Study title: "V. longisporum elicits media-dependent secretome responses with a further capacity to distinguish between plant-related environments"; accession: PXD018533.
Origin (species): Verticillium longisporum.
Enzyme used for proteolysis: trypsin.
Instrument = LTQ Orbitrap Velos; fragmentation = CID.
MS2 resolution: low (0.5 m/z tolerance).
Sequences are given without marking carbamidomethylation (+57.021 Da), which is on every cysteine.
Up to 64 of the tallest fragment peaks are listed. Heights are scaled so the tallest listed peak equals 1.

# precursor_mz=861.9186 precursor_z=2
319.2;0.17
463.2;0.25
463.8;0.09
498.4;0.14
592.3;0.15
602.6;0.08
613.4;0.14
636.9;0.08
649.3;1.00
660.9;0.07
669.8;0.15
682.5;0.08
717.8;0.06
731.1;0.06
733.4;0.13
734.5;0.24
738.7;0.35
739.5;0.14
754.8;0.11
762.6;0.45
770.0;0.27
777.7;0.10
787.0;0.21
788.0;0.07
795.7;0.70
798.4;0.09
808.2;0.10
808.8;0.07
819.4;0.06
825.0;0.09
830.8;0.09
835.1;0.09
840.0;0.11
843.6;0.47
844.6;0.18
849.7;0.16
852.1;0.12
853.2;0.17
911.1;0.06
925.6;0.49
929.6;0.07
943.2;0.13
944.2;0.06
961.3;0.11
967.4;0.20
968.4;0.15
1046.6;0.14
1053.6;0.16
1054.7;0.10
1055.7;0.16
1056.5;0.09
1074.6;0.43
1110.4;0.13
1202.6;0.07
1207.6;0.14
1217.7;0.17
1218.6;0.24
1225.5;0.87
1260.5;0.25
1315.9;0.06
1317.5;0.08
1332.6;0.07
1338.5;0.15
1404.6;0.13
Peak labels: 649.3 [y7], 1225.5 [y12], 925.6 [y9], 762.6 [y8], 1074.6 [b10], 770.0 [y15^2], 1260.5 [b12], 463.2 [y5], 734.5 [y14^2], 853.2 [p-H2O^2], 319.2 [y3], 1053.6 [y10], 1338.5 [y13], 592.3 [y6], 669.8 [y13^2], 498.4 [b5], 1207.6 [y12-H2O], 613.4 [b6], 1110.4 [y11], 1404.6 [b14], 1054.7 [y10+i], 798.4 [b8], 1317.5 [b13], 660.9 [y13-H2O^2]
Best candidate: ALAELN(deam)GQYLGEGSSGR
Est. probability: 0.99
Mods: deamidation on N6; Bonds covered: 13 of 16; Precursor neutral mass: 1721.823 Da; Residues the ladder does not order: A1-L2, S15-R17